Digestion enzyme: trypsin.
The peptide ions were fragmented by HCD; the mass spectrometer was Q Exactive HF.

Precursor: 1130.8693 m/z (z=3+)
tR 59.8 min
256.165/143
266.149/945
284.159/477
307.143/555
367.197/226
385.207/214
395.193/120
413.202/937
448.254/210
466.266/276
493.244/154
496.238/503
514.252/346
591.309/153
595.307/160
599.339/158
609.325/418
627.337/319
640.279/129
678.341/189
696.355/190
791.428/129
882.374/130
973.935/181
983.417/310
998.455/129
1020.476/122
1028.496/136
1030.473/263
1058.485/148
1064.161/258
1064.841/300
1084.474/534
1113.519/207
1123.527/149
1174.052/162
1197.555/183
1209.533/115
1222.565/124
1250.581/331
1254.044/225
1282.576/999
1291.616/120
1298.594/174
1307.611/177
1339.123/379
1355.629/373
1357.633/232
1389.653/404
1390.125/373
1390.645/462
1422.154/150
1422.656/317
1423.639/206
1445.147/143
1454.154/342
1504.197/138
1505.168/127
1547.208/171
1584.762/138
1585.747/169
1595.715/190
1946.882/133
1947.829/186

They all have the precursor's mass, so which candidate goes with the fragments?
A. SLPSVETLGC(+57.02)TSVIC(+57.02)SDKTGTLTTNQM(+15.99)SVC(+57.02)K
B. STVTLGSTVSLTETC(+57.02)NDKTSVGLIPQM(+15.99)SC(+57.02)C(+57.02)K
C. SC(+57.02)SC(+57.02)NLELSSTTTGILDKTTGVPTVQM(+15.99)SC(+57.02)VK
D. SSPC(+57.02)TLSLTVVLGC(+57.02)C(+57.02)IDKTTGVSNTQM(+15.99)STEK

SLPSVETLGC(+57.02)TSVIC(+57.02)SDKTGTLTTNQM(+15.99)SVC(+57.02)K, listed as A.

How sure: very strong
Ions assigned:
m/z 307.143: y2+
m/z 493.244: y4+
m/z 640.279: y5+
m/z 882.374: y7+
m/z 983.417: y8+
m/z 1084.474: y9+
m/z 1197.555: y10+
m/z 1298.594: y11+
m/z 1355.629: y12+
m/z 1584.762: y14+
m/z 1946.882: y17+
m/z 973.935: y17++
m/z 1030.473: y18++
m/z 1123.527: y20++
m/z 1174.052: y21++
m/z 1254.044: y22++
m/z 1282.576: y23++
m/z 1339.123: y24++
m/z 1389.653: y25++
m/z 1454.154: y26++
m/z 1547.208: y28++
m/z 1595.715: y29++
m/z 1064.161: y29+++
m/z 385.207: b4+
m/z 1020.476: y9-CH4SO+
m/z 1250.581: y23-CH4SO++
m/z 1357.633: y25-CH4SO++
m/z 1422.154: y26-CH4SO++
m/z 1445.147: y26-H2O++
m/z 367.197: b4-H2O+
m/z 466.266: b5-H2O+
m/z 595.307: b6-H2O+
m/z 696.355: b7-H2O+
m/z 266.149: internal-PSV-H2O
m/z 284.159: internal-PSV
m/z 413.202: internal-PSVE
m/z 514.252: internal-PSVET
m/z 627.337: internal-PSVETL
m/z 1422.656: y26-CH4SO++ M+1